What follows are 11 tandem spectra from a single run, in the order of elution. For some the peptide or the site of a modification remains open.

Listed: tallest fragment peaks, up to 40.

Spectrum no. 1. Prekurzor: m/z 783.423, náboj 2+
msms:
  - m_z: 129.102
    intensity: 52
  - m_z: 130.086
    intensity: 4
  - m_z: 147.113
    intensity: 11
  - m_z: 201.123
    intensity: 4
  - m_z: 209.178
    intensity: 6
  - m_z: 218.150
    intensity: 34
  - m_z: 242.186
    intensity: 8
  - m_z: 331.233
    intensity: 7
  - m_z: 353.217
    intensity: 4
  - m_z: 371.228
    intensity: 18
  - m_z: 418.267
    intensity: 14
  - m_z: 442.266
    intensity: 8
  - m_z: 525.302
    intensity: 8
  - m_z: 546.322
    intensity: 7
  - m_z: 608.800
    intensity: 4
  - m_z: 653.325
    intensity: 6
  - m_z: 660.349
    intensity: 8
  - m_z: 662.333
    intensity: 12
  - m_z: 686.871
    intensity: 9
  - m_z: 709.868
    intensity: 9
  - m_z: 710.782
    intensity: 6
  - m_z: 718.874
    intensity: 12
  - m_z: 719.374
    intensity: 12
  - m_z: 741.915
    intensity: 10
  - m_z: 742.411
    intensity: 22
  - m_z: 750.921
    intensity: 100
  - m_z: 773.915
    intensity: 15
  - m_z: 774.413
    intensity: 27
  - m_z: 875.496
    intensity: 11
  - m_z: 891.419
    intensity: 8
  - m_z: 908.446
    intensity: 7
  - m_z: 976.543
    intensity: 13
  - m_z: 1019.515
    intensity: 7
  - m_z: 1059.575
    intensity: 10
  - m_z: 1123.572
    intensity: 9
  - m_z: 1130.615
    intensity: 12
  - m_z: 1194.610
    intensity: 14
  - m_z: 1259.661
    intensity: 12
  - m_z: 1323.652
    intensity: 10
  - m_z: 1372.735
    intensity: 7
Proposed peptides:
1. KLEAM(ox)TNSKQSIAK isolated at M+1 99%
Fragment matches: {"129.10": "y1-18", "130.09": "y1-17", "147.11": "y1", "201.12": "y2-17", "218.15": "y2", "242.19": "b2", "331.23": "y3", "353.22": "b3-18", "371.23": "b3", "418.27": "y4", "442.27": "b4", "525.30": "b5-64", "546.32": "y5", "608.80": "b11-18^2", "653.33": "y12-18^2", "662.33": "y12^2", "686.87": "y13-64^2", "709.87": "b13^2", "718.87": "y13^2", "719.37": "y13^2+i", "750.92": "prec-64^2", "773.92": "prec-18^2", "774.41": "prec-17^2", "875.50": "y8", "891.42": "b8", "976.54": "y9", "1019.52": "b9", "1059.58": "y10-64", "1123.57": "y10", "1130.62": "y11-64", "1194.61": "y11", "1259.66": "y12-64", "1323.65": "y12", "1372.74": "y13-64"}

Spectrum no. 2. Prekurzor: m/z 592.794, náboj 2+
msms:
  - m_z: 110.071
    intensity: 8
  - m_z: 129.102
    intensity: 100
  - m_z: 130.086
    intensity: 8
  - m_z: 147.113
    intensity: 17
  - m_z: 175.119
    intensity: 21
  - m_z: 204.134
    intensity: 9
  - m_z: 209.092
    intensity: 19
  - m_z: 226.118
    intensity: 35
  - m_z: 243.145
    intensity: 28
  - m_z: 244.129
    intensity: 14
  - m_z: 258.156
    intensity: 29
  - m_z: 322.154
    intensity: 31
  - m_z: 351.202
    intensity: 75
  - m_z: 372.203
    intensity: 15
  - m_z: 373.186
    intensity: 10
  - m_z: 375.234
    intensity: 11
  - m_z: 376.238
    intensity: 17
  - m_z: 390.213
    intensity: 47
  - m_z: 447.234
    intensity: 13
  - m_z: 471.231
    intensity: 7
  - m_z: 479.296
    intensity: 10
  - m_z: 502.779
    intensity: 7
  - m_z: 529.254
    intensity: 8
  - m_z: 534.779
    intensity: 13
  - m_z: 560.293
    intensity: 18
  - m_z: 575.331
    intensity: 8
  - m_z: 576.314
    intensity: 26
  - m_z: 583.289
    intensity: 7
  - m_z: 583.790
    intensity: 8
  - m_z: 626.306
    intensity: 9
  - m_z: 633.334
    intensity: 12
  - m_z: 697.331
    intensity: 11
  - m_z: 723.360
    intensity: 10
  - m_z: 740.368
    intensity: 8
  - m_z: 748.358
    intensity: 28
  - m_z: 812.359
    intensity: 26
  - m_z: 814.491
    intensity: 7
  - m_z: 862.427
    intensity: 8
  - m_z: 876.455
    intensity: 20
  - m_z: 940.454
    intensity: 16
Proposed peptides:
1. DKKDFIDM(ox)R isolated at M+1 99%
Fragment matches: {"175.12": "y1", "226.12": "b2-18", "244.13": "b2", "258.16": "y2-64", "322.15": "y2", "502.78": "y8-64^2", "534.78": "y8^2", "560.29": "prec-64^2", "583.29": "prec-18^2", "583.79": "prec-18^2+i", "633.33": "y5-64", "697.33": "y5", "748.36": "y6-64", "812.36": "y6", "862.43": "b7", "876.46": "y7-64", "940.45": "y7"}

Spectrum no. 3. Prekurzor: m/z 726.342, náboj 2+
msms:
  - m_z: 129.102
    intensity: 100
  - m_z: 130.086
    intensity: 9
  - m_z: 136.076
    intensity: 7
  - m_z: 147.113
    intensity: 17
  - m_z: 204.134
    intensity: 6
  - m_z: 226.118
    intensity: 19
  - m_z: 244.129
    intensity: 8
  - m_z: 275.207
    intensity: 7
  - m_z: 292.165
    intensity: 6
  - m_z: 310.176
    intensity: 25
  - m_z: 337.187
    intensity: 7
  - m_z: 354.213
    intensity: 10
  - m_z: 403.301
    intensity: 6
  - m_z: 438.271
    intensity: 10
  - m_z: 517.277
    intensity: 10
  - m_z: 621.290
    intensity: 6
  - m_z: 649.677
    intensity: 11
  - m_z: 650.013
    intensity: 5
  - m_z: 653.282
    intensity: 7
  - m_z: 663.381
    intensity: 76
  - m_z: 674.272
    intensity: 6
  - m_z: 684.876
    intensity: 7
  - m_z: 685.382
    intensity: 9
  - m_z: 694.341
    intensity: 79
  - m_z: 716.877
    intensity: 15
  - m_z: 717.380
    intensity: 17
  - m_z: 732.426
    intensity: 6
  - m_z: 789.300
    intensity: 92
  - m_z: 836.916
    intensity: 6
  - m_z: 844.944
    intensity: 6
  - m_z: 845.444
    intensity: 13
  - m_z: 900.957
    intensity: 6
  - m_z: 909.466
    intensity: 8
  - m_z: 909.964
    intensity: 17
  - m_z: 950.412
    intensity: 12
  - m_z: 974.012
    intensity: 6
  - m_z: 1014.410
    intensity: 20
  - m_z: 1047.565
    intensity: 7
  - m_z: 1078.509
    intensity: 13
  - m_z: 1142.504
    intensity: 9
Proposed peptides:
1. C(pyrocam)RM(ox)QVDPQKYK 70%
Fragment matches: {"129.10": "y1-18", "130.09": "y1-17", "136.08": "immonium Y", "147.11": "y1", "292.17": "y2-18", "310.18": "y2", "354.21": "int(PQK)", "438.27": "y3", "517.28": "int(PQKY)", "653.28": "b10^2", "663.38": "y5", "674.27": "b5", "694.34": "prec-64^2", "789.30": "b6", "950.41": "b8-64", "1014.41": "b8", "1078.51": "b9-64", "1142.50": "b9"}

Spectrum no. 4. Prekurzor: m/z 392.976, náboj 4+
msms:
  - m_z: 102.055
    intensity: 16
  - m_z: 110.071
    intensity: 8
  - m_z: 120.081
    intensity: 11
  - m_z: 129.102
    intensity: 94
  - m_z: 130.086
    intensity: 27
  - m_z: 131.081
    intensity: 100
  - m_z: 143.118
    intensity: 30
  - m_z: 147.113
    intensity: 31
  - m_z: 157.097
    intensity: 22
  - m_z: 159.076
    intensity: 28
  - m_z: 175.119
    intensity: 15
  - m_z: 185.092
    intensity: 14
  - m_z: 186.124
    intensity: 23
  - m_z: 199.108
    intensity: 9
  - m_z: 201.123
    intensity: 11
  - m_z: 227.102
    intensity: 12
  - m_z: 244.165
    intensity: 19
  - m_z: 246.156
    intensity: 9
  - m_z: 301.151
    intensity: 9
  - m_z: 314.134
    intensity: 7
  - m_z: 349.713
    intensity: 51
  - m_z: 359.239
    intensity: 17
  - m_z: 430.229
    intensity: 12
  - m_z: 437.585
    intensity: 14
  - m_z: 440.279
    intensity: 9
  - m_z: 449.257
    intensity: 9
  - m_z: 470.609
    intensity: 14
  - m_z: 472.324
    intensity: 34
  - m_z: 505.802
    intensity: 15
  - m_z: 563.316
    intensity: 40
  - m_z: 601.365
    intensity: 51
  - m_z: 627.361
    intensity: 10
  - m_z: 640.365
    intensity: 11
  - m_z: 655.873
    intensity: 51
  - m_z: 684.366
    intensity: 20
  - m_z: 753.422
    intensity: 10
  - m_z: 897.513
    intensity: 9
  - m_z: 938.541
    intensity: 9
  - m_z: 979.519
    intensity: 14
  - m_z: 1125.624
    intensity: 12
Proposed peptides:
1. SAVGKDLTRPLGPEK isolated at M+1 99%
Fragment matches: {"102.06": "immonium E", "129.10": "y1-18", "130.09": "y1-17", "131.08": "a2", "147.11": "y1", "157.10": "int(VG)", "159.08": "b2", "186.12": "int(GK)", "199.11": "int(PE-28)", "227.10": "int(PE)", "301.15": "int(GKD)", "430.23": "y4", "437.59": "y12^3", "449.26": "y8^2", "470.61": "y13^3", "505.80": "y9^2", "563.32": "y10^2", "627.36": "y11^2", "640.37": "y6", "655.87": "y12^2", "897.51": "y8", "1125.62": "y10"}

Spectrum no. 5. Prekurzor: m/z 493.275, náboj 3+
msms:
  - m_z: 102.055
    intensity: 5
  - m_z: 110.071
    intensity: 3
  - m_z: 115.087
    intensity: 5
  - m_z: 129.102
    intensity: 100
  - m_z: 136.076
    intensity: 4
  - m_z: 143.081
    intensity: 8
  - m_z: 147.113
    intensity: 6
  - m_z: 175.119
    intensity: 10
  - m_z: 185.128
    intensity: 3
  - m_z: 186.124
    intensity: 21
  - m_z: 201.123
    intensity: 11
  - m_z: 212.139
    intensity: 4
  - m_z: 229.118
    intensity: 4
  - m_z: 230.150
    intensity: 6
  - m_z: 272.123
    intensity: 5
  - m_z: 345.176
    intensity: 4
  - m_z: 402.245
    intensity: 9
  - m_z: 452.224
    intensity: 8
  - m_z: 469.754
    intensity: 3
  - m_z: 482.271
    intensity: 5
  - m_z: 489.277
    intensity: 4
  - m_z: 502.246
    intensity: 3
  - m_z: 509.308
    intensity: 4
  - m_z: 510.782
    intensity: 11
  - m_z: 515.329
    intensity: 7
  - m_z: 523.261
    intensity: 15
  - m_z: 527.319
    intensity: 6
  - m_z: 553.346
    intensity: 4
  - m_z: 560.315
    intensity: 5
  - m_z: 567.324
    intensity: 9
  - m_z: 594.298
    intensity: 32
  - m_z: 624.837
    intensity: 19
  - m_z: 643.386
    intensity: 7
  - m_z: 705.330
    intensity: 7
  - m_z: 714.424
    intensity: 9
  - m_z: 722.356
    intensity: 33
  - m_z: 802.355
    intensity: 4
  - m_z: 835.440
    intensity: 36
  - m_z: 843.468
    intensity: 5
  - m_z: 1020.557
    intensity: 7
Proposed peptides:
1. TKDLGKLQAASW(kyn)R 85%
Fragment matches: {"115.09": "int(AA-28)", "143.08": "int(AA)", "175.12": "y1", "186.12": "int(GK)", "201.12": "int(DL-28)", "212.14": "b2-18", "229.12": "int(DL)", "230.15": "b2", "345.18": "b3", "452.22": "y3", "482.27": "y8^2", "510.78": "y9^2", "523.26": "y4", "567.32": "y10^2", "594.30": "y5", "624.84": "y11^2", "705.33": "y6-17", "722.36": "y6", "835.44": "y7", "1020.56": "y9"}

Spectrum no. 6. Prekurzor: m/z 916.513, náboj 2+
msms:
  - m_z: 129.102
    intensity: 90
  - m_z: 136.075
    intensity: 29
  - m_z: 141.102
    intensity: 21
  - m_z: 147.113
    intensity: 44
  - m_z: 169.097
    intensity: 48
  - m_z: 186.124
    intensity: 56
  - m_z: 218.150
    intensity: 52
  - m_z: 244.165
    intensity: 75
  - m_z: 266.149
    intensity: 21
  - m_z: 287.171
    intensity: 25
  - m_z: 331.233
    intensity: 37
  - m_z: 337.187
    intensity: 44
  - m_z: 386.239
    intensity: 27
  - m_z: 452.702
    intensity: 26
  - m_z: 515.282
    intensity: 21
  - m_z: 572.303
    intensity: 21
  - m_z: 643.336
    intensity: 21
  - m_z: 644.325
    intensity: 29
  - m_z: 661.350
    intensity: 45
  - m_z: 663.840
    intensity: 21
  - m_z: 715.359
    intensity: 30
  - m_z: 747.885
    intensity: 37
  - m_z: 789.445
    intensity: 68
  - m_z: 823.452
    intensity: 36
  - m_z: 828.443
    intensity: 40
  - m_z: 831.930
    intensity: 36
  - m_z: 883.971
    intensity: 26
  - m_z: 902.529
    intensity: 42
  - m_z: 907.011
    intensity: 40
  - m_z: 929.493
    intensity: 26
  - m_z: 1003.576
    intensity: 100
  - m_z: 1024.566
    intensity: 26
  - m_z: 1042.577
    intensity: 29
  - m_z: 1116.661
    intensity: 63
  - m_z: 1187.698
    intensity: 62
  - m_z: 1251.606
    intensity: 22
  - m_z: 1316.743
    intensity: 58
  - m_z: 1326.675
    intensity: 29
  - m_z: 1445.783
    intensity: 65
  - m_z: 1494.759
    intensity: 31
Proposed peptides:
1. GKTVEEALTIKNTDIAK isolated at M+1 99%
Fragment matches: {"129.10": "y1-18", "147.11": "y1", "169.10": "b2-17", "186.12": "b2", "218.15": "y2", "287.17": "b3", "331.23": "y3", "386.24": "b4", "515.28": "b5", "643.34": "y6-18", "644.33": "b6", "661.35": "y6", "715.36": "b7", "789.45": "y7", "823.45": "y15^2", "828.44": "b8", "902.53": "y8", "907.01": "prec-18^2", "929.49": "b9", "1003.58": "y9", "1024.57": "b10-18", "1042.58": "b10", "1116.66": "y10", "1187.70": "y11", "1316.74": "y12", "1445.78": "y13"}

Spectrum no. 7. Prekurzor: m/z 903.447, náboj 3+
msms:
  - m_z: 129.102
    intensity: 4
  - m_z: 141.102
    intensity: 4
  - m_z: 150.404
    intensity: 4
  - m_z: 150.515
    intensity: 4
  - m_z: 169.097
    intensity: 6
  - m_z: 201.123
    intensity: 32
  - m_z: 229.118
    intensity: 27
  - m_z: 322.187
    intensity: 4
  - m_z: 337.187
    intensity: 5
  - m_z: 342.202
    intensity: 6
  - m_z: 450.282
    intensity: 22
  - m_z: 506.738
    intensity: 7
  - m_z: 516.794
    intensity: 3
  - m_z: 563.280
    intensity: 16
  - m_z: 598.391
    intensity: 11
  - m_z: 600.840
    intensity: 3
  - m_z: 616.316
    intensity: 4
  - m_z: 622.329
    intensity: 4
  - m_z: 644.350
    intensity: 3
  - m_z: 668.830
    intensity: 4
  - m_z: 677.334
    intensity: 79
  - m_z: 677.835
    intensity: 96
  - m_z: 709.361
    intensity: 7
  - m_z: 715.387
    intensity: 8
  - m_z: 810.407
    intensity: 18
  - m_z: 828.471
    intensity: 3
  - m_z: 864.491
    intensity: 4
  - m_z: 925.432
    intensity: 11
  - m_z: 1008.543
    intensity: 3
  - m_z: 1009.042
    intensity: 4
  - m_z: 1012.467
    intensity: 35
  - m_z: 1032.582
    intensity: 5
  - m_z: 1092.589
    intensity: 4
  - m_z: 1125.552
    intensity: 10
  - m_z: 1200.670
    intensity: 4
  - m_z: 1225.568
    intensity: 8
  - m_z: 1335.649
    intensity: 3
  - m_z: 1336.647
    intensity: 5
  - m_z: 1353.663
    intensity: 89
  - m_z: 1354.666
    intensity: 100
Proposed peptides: no confident match

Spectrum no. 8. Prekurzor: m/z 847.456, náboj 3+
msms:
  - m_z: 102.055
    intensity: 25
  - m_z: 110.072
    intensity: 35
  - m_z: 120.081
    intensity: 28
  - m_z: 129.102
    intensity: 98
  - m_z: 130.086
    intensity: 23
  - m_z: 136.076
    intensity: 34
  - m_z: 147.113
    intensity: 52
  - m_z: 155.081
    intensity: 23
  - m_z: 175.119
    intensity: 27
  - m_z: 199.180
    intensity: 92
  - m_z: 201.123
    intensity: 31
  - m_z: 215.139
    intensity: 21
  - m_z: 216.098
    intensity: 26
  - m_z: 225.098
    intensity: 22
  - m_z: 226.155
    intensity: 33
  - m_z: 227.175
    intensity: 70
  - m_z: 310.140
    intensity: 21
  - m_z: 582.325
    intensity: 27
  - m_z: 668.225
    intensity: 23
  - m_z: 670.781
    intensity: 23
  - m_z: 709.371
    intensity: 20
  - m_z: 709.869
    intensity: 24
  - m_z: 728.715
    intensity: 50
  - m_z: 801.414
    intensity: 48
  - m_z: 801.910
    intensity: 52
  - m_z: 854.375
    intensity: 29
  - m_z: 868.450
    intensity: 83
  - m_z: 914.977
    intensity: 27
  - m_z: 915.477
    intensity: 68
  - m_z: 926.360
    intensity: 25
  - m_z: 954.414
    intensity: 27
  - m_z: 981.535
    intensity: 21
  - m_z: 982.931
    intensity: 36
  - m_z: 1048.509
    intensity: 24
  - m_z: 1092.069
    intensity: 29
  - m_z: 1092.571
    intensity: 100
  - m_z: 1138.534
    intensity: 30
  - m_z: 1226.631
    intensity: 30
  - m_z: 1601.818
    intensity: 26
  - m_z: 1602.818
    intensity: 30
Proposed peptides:
1. LLEPGSLGGIPSPAKSEEQKMIEK isolated at M+2 90%
Fragment matches: {"102.06": "immonium E", "129.10": "y1-18", "130.09": "y1-17", "147.11": "y1", "199.18": "a2", "227.18": "b2", "709.37": "y12^2", "709.87": "y12^2+i", "801.41": "y14^2", "801.91": "y14^2+i", "914.98": "y17^2", "915.48": "y17^2+i", "1092.07": "y21^2", "1092.57": "y21^2+i", "1601.82": "y14", "1602.82": "y14+i"}

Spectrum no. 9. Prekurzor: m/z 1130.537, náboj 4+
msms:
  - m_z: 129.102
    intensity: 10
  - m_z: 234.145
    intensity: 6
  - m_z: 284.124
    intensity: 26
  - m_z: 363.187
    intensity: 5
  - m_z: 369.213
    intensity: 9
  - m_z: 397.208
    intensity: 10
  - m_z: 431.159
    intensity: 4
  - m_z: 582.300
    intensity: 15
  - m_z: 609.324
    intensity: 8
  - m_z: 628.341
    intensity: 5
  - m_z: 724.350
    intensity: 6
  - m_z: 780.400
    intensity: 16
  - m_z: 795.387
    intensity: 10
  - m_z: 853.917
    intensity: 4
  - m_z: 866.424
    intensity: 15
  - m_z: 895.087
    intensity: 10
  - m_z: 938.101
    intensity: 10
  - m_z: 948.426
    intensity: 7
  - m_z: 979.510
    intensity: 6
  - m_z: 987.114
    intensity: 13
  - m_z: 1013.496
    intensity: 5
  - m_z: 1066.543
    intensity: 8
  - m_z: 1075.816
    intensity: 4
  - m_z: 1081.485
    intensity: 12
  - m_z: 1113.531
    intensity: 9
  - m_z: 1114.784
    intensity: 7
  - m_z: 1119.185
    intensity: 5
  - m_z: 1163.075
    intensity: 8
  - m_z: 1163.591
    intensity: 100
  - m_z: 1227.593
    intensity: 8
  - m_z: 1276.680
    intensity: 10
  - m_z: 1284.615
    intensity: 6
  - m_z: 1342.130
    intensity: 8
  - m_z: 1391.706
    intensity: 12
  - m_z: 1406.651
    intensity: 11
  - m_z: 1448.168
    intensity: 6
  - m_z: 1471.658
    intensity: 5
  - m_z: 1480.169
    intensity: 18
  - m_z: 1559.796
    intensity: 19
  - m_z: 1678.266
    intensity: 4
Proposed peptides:
1. LKEC(cam)C(cam)EKPLLEKSHC(cam)IAEVENDEM(ox)PADLPSLAADFVESK isolated at M+1 99%
Fragment matches: {"129.10": "y1-18", "234.15": "y2", "284.12": "int(PAD)", "363.19": "y3", "369.21": "int(PSLA)", "397.21": "int(PADL)", "431.16": "int(M(ox)PAD)", "582.30": "y11^2", "609.32": "y5", "724.35": "y6", "780.40": "y15^2", "795.39": "y7", "853.92": "y16^2", "866.42": "y8", "895.09": "b22^3", "938.10": "b23^3", "948.43": "b7", "979.51": "y9", "987.11": "b24^3", "1013.50": "b16^2", "1066.54": "y10", "1081.49": "b27^3", "1113.53": "b18^2", "1119.19": "b28^3", "1163.08": "b19^2", "1163.59": "y11", "1227.59": "b20^2", "1276.68": "y12", "1284.62": "b21^2", "1342.13": "b22^2", "1391.71": "y13", "1406.65": "b23^2", "1471.66": "b24-17^2", "1480.17": "b24^2", "1559.80": "y15", "1678.27": "b28^2"}

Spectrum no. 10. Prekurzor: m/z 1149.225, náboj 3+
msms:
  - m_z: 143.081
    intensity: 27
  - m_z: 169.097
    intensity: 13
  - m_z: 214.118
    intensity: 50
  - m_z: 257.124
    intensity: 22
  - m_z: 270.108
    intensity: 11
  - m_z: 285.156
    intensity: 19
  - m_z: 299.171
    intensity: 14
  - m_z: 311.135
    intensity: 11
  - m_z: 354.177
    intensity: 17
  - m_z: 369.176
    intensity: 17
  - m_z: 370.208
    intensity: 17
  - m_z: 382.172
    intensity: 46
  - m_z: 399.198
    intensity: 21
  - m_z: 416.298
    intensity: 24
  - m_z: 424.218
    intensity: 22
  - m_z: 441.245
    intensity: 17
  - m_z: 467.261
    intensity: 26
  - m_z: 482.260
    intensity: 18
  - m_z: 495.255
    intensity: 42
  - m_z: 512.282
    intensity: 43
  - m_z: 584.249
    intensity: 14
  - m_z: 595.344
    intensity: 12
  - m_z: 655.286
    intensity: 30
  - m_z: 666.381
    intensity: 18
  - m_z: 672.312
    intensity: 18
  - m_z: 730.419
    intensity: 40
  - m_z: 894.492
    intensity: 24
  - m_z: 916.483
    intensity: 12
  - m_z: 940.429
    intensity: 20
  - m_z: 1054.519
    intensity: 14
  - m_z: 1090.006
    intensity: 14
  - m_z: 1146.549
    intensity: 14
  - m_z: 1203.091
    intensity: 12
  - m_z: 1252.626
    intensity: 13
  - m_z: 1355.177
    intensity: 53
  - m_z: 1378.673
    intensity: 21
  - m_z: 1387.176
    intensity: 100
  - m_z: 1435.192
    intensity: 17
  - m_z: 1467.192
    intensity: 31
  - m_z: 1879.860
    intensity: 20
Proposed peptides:
1. AAAANLC(cam)PGDVILAIDGFGTESM(ox)THADAQDRIK isolated at M+1 90%
Fragment matches: {"143.08": "b2", "214.12": "b3", "257.12": "int(AAN)", "270.11": "int(PGD)", "285.16": "b4", "299.17": "int(ANL)", "369.18": "int(PGDV)", "370.21": "int(AANL)", "382.17": "b5-17", "399.20": "b5", "416.30": "y3", "482.26": "int(PGDVI)", "495.26": "b6-17", "512.28": "b6", "595.34": "int(PGDVIL)", "655.29": "b7-17", "672.31": "b7", "730.42": "y6", "916.48": "y8", "940.43": "y17^2", "1090.01": "y20^2", "1146.55": "y21^2", "1203.09": "y22^2", "1252.63": "y23^2", "1355.18": "y26-64^2", "1378.67": "y26-17^2", "1387.18": "y26^2", "1435.19": "y27-64^2", "1467.19": "y27^2", "1879.86": "y17"}

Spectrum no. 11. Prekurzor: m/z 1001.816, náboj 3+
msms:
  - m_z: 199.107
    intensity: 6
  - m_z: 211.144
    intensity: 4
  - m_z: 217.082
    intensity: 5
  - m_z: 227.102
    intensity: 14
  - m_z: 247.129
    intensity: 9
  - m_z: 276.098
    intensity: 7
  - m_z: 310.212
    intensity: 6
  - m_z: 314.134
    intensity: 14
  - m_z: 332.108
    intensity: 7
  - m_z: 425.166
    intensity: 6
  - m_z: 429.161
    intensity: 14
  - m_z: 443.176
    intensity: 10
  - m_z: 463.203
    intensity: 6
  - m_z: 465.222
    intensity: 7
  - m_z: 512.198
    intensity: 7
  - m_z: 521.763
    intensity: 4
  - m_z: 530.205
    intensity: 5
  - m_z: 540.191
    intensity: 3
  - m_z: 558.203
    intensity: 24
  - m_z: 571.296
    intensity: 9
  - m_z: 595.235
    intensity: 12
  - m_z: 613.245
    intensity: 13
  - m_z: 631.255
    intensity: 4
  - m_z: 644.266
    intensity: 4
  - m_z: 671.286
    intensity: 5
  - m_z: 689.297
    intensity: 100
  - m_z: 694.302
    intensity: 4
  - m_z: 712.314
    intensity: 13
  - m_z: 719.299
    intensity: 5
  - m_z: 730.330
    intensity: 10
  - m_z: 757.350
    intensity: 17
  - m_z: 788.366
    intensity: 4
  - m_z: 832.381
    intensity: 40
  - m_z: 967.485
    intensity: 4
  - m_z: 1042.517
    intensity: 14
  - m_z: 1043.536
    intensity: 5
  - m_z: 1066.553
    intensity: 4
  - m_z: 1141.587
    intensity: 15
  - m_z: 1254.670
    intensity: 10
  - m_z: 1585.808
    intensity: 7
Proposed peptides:
1. GW(diox)ISENIPIVITTEPTDDTTVPESEDL 40%
Fragment matches: {"199.11": "int(PT)", "211.14": "int(IP)", "217.08": "int(SE)", "227.10": "int(EP)", "247.13": "y2", "276.10": "b2", "310.21": "int(PIV)", "314.13": "int(PTD)", "332.11": "int(TDD)", "429.16": "int(PTDD)", "443.18": "int(EPTD)", "463.20": "y4", "530.21": "int(PTDDT)", "558.20": "int(PESED)", "631.26": "int(PTDDTT)", "671.29": "y6-18", "689.30": "y6", "719.30": "b6", "788.37": "y7", "832.38": "b7", "1042.52": "b9", "1141.59": "b10", "1254.67": "b11", "1585.81": "b14"}

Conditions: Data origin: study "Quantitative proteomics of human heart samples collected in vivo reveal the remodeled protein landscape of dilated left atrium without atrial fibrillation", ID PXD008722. The sample originates from Homo sapiens. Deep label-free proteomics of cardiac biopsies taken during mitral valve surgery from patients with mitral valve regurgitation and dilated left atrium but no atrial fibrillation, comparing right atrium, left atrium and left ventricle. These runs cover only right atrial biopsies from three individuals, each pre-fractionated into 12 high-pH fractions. Conditions of this sample: material: right atrium biopsy; clinical group: mitral valve regurgitation; fraction: 11. Enzyme: trypsin. Run on Q Exactive, fragmented with HCD.